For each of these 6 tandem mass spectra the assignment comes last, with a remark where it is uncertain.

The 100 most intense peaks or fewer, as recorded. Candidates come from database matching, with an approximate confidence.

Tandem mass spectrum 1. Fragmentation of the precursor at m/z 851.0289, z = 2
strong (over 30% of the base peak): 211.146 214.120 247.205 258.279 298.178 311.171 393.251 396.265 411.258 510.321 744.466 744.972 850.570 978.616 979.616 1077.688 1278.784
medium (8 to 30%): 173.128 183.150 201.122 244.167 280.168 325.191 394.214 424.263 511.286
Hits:
* VNPLSLVEIILHVVR 0.99
Precursor error: +4.9 ppm; Protein's organism: Homo sapiens; Residues whose order the peaks leave open: V1-N2, E8-L11, H12-R15
Matched peaks:
int(PL-CO)	183.150
int(PL)	211.146
b2	214.120
int(PLS-H2O)	280.168
int(PLS)	298.178
b3	311.171
int(NPL)	325.191
a4	396.265
b4	424.263
y4	510.321
b5	511.286
y13++	744.466
y13++ 13C	744.972
y8	978.616
y8 13C	979.616
y9	1077.688

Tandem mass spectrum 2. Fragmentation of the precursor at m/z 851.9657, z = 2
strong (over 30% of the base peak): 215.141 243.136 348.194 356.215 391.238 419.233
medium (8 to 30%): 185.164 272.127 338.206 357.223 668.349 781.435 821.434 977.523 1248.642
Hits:
* EILVGDVGVTITDPFK 0.90
Precursor error: -1.2 ppm; Protein's organism: Homo sapiens; Residues whose order the peaks leave open: E1-I2, G5-V7, G8-V9, T10-D13, P14-K16
Matched peaks:
a2	215.141
b2	243.136
b3-H2O	338.206
b3	356.215
y3	391.238
y7	821.434
y9	977.523
y12	1248.642

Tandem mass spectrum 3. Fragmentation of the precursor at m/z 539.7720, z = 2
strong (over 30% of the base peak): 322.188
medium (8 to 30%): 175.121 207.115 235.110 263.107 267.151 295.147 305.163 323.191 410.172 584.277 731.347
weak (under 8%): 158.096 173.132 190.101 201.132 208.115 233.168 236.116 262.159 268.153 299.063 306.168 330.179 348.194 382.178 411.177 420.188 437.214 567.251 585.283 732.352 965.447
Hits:
* LSFFFDFR 0.99
Precursor error: +1.0 ppm; Protein's organism: Homo sapiens; Residues whose order the peaks leave open: S2-F3
Matched peaks:
y1	175.121
int(SF)	235.110
int(SF) 13C	236.116
int(FF-CO)	267.151
int(FF-CO) 13C	268.153
int(FF)	295.147
y2-NH3	305.163
y2-NH3 13C	306.168
y2	322.188
y2 13C	323.191
b3-H2O	330.179
b3	348.194
int(SFF)	382.178
int(FFD)	410.172
int(FFD) 13C	411.177
y3-NH3	420.188
y3	437.214
y4-NH3	567.251
y4	584.277
y4 13C	585.283
y5	731.347
y5 13C	732.352
y7	965.447

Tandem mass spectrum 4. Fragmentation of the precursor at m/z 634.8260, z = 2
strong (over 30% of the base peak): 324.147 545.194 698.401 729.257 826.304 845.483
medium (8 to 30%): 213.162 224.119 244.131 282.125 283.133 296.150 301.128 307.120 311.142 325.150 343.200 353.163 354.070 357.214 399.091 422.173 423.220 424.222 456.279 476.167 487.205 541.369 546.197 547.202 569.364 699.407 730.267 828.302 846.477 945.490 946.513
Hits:
* WHYFLVFEK 0.90
Precursor error: -1.2 ppm; Protein's organism: Homo sapiens; Residues whose order the peaks leave open: W1-H2, F4-V6, F7-K9
Matched peaks:
a2	296.150
b2	324.147
b2 13C	325.150
y3	423.220
b3	487.205
y7	945.490

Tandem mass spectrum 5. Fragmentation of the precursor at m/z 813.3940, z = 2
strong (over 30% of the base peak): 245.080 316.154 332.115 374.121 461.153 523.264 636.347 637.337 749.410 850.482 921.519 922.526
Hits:
* LSDEEMATILSFNR 0.90
Precursor error: -2.0 ppm; Residues whose order the peaks leave open: L1-D3, E4-M6, T8-I9, S11-R14
Matched peaks:
int(DE)	245.080
b3	316.154
int(DEE)	374.121
int(SDEE)	461.153
y4	523.264
y5	636.347
y7	850.482
y8	921.519
y8 13C	922.526

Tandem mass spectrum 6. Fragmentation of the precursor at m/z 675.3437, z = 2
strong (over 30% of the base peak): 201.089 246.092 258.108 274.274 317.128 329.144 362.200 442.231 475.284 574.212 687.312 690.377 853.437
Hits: unknown

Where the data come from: The sample originates from Homo sapiens. Conditions of this sample: strain: A549 cell line; material: cells. Cleaved with trypsin. Note that the instrument was maXis.